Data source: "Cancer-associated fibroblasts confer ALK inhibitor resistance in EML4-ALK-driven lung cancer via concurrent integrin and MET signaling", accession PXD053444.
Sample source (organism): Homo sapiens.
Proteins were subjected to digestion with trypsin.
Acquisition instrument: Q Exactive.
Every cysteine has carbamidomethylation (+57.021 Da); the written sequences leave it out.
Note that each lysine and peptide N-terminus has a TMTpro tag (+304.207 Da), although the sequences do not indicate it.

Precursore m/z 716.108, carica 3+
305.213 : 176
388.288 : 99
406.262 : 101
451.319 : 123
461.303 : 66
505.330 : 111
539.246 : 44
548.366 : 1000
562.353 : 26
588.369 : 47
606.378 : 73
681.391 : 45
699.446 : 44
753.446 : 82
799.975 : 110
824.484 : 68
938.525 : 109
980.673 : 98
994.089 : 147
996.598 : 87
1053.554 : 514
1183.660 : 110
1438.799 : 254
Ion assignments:
- 305.213: whole tag
- 406.262: b1
- 451.319: y1
- 505.330: b2
- 588.369: b3-H2O
- 606.378: b3
- 753.446: b4
- 799.975: b9²⁺
- 824.484: b5
- 938.525: b6
- 980.673: y3
- 1053.554: b7
Proposed peptide: TVTFANDLKPK
Posterior probability: 99%
PTMs: only the fixed ones | Molecular formula: C80[13C]21H167N17[15N]6O26 | Theoretical neutral mass: 2145.2979 Da | Backbone bonds with an ion: 10 of 10 | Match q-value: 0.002 | Protein's organism: Homo sapiens | Order taken from the database: none